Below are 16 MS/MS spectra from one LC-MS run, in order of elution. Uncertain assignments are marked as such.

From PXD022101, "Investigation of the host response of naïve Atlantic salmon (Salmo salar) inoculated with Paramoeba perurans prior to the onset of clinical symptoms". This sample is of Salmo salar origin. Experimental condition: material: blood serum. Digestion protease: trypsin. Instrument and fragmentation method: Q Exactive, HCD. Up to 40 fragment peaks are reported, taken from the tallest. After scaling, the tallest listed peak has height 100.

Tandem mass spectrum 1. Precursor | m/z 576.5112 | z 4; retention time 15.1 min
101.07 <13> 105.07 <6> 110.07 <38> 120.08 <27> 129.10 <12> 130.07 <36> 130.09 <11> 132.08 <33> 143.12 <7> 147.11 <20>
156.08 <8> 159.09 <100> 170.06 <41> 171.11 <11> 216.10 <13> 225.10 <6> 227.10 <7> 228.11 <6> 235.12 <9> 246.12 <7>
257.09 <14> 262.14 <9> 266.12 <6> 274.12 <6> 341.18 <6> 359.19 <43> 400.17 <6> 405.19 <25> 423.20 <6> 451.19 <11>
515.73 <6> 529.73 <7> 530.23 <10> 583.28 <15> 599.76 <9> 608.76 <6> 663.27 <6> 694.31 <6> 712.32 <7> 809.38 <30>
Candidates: {"WSSQSPHQHASFNPESHPDK": "high"}
Elemental formula: C100H139N31O33 | Bond coverage: 7 of 19 | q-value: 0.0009
Peaks accounted for: 101.07 -> imm Q; 110.07 -> imm H; 120.08 -> imm F; 129.10 -> y1-H2O; 130.09 -> y1-NH3; 147.11 -> y1; 159.09 -> imm W; 216.10 -> int. SQ; 225.10 -> int. SH; 227.10 -> int. PE; 235.12 -> int. PH; 246.12 -> a2; 262.14 -> y2; 266.12 -> int. HQ; 274.12 -> b2; 341.18 -> y3-H2O; 359.19 -> y3; 405.19 -> y7++; 451.19 -> int. PESH; 529.73 -> b9-NH3++; 583.28 -> y5; 608.76 -> b11-NH3++; 663.27 -> int. PESHPD; 694.31 -> y6-H2O; 712.32 -> y6; 809.38 -> y7

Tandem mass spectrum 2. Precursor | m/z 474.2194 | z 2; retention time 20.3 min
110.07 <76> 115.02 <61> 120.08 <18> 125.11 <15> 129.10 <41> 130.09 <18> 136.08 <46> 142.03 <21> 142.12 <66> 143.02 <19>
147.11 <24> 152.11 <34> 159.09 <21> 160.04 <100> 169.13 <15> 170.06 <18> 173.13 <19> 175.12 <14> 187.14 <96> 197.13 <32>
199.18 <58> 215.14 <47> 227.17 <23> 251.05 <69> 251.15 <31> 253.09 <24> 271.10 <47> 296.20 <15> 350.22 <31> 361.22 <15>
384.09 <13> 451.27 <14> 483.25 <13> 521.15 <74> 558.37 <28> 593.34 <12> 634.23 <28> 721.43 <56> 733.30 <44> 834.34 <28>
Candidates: not identified

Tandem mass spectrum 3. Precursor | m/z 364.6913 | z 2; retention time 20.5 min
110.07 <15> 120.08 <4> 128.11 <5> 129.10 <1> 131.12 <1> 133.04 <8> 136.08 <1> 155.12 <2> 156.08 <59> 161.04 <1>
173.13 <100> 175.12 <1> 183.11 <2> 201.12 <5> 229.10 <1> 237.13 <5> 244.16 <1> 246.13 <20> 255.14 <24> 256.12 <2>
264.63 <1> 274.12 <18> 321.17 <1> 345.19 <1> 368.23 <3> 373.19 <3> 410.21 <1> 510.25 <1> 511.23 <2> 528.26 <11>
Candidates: not identified

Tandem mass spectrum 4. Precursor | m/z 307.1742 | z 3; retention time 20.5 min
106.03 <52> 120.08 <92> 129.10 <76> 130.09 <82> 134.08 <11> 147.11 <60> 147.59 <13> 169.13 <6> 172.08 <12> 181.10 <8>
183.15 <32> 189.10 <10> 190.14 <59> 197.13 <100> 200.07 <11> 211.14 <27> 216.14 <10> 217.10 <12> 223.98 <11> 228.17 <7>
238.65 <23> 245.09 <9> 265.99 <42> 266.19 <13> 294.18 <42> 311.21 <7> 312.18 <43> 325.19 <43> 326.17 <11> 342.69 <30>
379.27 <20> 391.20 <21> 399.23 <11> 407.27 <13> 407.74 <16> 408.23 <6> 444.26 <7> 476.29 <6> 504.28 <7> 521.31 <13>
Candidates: {"NRQNLFK": "moderate", "GNLNNLFK": "very low"}
Different peptides fit this precursor.
Peaks accounted for (first sequence): 120.08 -> imm F; 129.10 -> y1-H2O; 130.09 -> y1-NH3; 147.11 -> y1; 147.59 -> y2++; 294.18 -> y2; 325.19 -> y5++; 407.27 -> y3; 504.28 -> y4-NH3; 521.31 -> y4

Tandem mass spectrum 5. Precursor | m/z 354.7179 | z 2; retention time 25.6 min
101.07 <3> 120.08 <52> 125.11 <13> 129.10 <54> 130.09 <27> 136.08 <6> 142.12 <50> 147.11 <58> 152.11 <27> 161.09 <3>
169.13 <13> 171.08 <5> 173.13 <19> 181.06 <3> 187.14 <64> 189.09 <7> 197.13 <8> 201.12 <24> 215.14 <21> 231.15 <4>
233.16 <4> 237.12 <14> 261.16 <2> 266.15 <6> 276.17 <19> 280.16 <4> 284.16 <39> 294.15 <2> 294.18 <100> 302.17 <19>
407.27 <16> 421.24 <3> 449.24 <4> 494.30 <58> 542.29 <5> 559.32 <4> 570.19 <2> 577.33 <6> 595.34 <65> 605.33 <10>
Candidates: unidentified

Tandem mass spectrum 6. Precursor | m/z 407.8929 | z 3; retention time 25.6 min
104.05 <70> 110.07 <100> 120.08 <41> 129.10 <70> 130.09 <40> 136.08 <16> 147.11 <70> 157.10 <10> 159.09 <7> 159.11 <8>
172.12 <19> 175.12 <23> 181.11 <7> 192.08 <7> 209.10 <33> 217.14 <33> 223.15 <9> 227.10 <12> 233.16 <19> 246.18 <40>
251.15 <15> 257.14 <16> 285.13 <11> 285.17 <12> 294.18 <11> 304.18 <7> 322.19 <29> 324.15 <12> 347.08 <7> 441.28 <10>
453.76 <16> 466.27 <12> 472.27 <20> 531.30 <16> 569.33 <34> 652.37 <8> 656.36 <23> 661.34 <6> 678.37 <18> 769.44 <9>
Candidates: {"MLAHLSPPEVK": "very high"}
Elemental formula: C55H92N14O15S | Bond coverage: 7 of 10 | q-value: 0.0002
Peaks accounted for: 104.05 -> imm M; 110.07 -> imm H; 129.10 -> y1-H2O; 130.09 -> y1-NH3; 147.11 -> y1; 181.11 -> int. AH-CO; 209.10 -> int. AH; 217.14 -> a2; 223.15 -> int. HL-CO; 227.10 -> int. PE; 246.18 -> y2; 251.15 -> int. HL; 285.17 -> y5++; 322.19 -> int. LAH; 324.15 -> int. PPE; 453.76 -> y8++; 472.27 -> y4; 569.33 -> y5; 656.36 -> y6; 769.44 -> y7

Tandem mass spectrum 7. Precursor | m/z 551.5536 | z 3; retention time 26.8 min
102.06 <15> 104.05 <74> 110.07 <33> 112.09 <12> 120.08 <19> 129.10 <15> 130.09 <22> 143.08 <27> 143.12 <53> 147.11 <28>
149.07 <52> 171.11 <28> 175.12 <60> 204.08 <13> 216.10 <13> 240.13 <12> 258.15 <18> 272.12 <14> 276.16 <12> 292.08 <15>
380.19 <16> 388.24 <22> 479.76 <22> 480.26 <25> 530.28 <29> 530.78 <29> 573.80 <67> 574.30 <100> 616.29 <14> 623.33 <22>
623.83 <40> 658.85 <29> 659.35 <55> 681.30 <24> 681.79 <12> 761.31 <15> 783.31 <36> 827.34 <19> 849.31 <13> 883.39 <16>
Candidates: no peptide assigned

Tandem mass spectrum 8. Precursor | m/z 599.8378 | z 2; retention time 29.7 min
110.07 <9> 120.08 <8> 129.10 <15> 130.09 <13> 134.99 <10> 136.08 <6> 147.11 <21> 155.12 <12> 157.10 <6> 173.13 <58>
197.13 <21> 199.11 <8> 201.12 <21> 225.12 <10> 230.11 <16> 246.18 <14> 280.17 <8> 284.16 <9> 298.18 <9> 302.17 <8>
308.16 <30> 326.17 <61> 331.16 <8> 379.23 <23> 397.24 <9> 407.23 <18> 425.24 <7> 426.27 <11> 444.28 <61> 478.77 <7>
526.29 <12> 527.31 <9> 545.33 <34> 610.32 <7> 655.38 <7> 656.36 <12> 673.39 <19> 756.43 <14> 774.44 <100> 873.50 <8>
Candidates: unassigned

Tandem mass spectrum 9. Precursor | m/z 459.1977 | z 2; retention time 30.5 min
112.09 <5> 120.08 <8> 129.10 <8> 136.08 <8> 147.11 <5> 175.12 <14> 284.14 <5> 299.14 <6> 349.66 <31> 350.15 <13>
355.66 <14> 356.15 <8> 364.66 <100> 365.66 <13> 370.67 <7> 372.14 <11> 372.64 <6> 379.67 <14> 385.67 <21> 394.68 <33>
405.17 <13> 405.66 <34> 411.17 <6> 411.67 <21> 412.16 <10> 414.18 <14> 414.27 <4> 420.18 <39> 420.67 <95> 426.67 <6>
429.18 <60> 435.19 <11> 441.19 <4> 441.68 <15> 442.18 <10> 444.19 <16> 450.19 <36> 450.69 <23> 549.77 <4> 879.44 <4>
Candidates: unassigned

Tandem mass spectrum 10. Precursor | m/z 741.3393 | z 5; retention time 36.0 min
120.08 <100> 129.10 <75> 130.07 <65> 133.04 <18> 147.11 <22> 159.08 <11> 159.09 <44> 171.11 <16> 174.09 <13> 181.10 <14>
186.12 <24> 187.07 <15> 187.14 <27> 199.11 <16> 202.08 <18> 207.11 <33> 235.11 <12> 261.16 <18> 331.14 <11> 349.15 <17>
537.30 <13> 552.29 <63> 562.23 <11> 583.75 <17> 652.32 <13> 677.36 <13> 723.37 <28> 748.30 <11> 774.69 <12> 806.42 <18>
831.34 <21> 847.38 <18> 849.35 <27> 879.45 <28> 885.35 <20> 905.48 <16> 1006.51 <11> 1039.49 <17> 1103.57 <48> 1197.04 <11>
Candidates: unidentified

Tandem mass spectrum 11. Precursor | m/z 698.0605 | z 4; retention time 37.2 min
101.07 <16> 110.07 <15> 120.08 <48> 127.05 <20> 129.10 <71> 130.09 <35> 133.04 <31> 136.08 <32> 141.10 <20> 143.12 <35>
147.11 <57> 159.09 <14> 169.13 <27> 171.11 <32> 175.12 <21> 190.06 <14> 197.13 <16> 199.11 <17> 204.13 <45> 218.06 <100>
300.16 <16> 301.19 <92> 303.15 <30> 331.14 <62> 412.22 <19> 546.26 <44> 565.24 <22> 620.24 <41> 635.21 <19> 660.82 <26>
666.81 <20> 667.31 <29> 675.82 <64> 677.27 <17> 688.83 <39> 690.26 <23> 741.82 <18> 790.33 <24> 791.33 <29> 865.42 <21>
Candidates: unassigned

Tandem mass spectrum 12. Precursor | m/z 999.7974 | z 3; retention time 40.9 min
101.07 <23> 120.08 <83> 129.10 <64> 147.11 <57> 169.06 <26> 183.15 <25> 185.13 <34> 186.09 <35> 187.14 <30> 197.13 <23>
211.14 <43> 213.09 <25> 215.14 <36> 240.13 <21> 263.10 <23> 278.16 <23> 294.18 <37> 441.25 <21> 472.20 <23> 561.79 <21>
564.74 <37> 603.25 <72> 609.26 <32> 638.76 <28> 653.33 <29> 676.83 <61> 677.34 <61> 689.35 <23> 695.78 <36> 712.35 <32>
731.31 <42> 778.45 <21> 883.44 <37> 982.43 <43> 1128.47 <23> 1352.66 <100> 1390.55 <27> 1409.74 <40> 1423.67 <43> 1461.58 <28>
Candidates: {"ANPDRC[Carbamidomethyl]DGIEFDAIAPDEKGHTFFFK": "high"}
Elemental formula: C134H193N35O42S | Bond coverage: 11 of 25 | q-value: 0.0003
Peaks accounted for: 120.08 -> imm F; 129.10 -> y1-H2O; 147.11 -> y1; 169.06 -> b2-NH3; 185.13 -> int. AI; 186.09 -> b2; 213.09 -> int. PD; 263.10 -> int. FD; 294.18 -> y2; 441.25 -> y3; 561.79 -> y9-H2O++; 564.74 -> b10++; 676.83 -> y11++; 677.34 -> y11++ iso1; 689.35 -> y5; 695.78 -> b12++; 712.35 -> y12++; 731.31 -> b13++; 883.44 -> y7; 1128.47 -> b10; 1352.66 -> y11; 1390.55 -> b12

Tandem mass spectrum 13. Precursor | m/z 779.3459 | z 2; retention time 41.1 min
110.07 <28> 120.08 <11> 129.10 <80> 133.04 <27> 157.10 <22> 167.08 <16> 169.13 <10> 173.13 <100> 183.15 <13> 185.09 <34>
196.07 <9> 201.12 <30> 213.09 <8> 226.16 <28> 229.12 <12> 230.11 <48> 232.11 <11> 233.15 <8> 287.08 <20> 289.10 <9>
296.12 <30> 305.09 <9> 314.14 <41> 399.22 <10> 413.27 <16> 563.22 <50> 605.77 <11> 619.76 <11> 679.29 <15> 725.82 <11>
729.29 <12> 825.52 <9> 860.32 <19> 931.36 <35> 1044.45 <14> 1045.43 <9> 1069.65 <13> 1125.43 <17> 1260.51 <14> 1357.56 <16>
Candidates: unassigned

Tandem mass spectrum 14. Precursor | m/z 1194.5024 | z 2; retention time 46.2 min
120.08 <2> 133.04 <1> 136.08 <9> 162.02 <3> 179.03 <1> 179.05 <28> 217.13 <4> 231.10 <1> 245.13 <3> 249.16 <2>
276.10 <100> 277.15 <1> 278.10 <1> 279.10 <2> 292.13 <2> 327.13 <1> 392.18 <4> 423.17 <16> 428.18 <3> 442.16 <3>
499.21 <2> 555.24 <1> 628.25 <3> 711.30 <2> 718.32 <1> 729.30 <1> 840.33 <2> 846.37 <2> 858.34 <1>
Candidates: none found

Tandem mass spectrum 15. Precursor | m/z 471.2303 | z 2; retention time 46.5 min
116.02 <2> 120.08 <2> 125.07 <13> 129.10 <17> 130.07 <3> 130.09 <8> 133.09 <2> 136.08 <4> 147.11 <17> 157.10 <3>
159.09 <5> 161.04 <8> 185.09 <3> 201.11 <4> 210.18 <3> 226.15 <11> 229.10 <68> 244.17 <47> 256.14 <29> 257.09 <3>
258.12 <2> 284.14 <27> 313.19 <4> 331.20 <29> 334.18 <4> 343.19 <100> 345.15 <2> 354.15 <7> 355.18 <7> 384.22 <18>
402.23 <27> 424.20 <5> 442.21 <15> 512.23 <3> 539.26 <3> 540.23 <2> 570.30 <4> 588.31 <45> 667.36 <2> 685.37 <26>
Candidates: no peptide assigned

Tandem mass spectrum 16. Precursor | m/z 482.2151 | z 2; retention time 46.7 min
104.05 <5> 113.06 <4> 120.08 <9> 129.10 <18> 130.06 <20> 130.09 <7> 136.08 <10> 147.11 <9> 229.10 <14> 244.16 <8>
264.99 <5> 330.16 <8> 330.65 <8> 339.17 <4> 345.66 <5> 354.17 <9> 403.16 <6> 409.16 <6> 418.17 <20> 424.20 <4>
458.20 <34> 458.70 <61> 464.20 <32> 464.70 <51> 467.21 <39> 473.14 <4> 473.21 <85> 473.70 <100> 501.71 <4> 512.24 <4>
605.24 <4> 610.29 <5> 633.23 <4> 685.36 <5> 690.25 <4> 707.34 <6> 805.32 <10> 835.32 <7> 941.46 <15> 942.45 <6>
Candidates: {"KGGDC[Carbamidomethyl]SDPK": "very low"}
Peaks accounted for: 129.10 -> y1-H2O; 130.09 -> y1-NH3; 147.11 -> y1; 244.16 -> y2; 409.16 -> b8++; 418.17 -> y8++; 473.21 -> parent-H2O++; 473.70 -> parent-NH3++; 605.24 -> b6; 835.32 -> y8